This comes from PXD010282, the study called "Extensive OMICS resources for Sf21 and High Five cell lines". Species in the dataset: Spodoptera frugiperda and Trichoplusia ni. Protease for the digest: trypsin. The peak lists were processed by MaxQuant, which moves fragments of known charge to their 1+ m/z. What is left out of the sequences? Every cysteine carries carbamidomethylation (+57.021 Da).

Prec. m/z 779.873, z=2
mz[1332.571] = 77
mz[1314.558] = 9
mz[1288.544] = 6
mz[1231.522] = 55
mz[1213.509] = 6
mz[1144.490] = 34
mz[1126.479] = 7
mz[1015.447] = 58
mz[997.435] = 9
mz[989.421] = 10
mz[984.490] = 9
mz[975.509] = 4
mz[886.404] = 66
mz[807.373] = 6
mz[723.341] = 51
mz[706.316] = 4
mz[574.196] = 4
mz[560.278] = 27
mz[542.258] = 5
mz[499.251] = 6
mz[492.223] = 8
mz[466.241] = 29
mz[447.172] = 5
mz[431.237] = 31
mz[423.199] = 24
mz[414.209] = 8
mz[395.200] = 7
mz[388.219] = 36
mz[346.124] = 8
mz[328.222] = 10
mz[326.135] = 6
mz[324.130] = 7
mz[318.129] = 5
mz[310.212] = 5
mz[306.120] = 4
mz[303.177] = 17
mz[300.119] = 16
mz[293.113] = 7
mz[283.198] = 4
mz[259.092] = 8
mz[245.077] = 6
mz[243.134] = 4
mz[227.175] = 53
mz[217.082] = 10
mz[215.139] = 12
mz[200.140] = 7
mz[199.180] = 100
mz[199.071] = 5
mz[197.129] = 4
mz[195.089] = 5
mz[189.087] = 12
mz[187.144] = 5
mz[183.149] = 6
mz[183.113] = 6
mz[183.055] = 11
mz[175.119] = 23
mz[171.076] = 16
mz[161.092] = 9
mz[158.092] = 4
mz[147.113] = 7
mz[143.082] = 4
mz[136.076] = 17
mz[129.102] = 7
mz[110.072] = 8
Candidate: LLTSEEYYEQGAR
ID confidence: confident
Runners-up: none found
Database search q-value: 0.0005
Order taken from the database: G11-A12
Interpreted peaks: 175.119 -> y1, 303.177 -> y3, 431.237 -> y4, 560.278 -> y5, 723.341 -> y6, 886.404 -> y7, 1015.447 -> y8, 1144.490 -> y9, 1231.522 -> y10, 1332.571 -> y11, 227.175 -> b2, 328.222 -> b3, 158.092 -> y1-NH3, 414.209 -> y4-NH3, 706.316 -> y6-NH3, 997.435 -> y8-H2O, 1126.479 -> y9-H2O, 1213.509 -> y10-H2O, 1314.558 -> y11-H2O, 310.212 -> b3-H2O, 199.180 -> a2, 161.092 -> internal TS-CO, 171.076 -> internal TS-H2O, 187.144 -> internal LT-CO, 189.087 -> internal TS, 197.129 -> internal LT-H2O, 199.071 -> internal SE-H2O, 215.139 -> internal LT, 217.082 -> internal SE, 259.092 -> internal EE, 293.113 -> internal EY, 300.119 -> internal TSE-H2O, 318.129 -> internal TSE, 346.124 -> internal SEE, 447.172 -> internal TSEE, 136.076 -> Imm-Y